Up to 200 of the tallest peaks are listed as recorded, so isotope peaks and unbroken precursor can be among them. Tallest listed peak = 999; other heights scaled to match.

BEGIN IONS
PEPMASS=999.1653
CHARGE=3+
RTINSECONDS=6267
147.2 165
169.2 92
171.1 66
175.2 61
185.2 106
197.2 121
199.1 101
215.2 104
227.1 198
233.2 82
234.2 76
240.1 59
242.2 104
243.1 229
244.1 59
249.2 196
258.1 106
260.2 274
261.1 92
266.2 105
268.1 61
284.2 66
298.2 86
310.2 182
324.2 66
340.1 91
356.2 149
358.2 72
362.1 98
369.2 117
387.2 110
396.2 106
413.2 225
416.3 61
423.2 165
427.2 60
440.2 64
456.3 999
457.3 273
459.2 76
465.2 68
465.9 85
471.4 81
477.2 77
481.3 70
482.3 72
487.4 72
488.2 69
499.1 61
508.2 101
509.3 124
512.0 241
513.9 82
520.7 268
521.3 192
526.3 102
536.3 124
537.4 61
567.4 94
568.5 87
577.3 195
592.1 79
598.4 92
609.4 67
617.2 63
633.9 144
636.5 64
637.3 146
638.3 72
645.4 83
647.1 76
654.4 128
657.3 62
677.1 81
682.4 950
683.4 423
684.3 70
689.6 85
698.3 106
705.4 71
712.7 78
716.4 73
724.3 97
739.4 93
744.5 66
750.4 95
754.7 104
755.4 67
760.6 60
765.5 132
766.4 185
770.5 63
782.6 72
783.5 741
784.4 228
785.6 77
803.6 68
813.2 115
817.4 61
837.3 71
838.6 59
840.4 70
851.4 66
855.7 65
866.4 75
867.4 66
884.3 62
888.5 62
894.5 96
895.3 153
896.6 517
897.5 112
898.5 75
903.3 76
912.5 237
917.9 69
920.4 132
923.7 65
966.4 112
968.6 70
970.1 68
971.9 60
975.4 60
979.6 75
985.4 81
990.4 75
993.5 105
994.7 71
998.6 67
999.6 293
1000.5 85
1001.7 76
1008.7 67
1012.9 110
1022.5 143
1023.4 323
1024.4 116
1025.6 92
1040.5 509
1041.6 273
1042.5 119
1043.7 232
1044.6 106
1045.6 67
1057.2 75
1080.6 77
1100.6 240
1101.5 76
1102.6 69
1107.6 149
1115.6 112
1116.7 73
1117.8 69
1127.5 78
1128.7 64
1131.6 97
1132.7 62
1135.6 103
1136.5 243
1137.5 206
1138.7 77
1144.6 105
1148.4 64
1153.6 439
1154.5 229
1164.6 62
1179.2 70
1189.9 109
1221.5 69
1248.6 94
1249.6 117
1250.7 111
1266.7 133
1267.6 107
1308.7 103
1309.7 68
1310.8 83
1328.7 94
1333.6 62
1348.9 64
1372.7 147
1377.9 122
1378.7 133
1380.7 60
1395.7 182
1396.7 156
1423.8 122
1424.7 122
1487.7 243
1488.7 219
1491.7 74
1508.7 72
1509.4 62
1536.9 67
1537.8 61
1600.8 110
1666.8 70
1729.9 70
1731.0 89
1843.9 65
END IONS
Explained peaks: y1 = 147.2, y2 = 260.2, y4 = 456.3, y6 = 682.4, y7 = 783.5, y8 = 896.6, y9 = 1043.7, y10 = 1144.6, y11 = 1372.7, y12 = 1487.7, y12++ = 744.5, y13 = 1600.8, y14 = 1729.9, b2 = 266.2, b3 = 413.2, b4 = 526.3, b5 = 654.4, b7 = 912.5, b8 = 1040.5, b9 = 1153.6, b9++ = 577.3, b10 = 1266.7, b10++ = 633.9, b11 = 1395.7, b12 = 1508.7, y2-H2O = 242.2, b3-NH3 = 396.2, b4-NH3 = 509.3, b5-NH3 = 637.3, b7-H2O = 894.5, b8-NH3 = 1023.4, b9-H2O = 1135.6, b10-H2O = 1248.6, b10-NH3 = 1249.6, b11-NH3 = 1378.7, b12-NH3 = 1491.7, y7-H2O or b6-H2O = 765.5, y7-NH3 or b6-NH3 = 766.4, y4 isotope = 457.3, b5-NH3 isotope = 638.3, y6 isotope = 683.4, y7 isotope = 784.4, y8 isotope = 897.5, b8-NH3 isotope = 1024.4, b8 isotope = 1041.6, y9 isotope = 1044.6, b9 isotope = 1154.5, b10-NH3 isotope = 1250.7, b10 isotope = 1267.6, b11 isotope = 1396.7, y12 isotope = 1488.7, y14 isotope = 1731.0
Best match: QHFIQEEQILEIDC(nem)TM(ox)LTPEPVLK - very strong
PTMs: N-ethylmaleimide on C14 and oxidation on M16; Precursor mass error: +0.7 ppm; Matched intensity: 45%; Bond coverage: 19 of 23; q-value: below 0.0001; Observed mass: 2994.474 Da; Stretches of unproven order: Q1-H2, P19-E20, P21-V22

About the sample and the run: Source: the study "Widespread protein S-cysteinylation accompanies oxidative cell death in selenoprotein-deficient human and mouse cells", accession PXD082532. The study covers Homo sapiens and Mus musculus. Recorded for this sample: extract: in-gel tryptic digest. Digestion enzyme: trypsin. These are HCD spectra acquired on Orbitrap Fusion Lumos. MS2 resolution: low (0.5 m/z tolerance).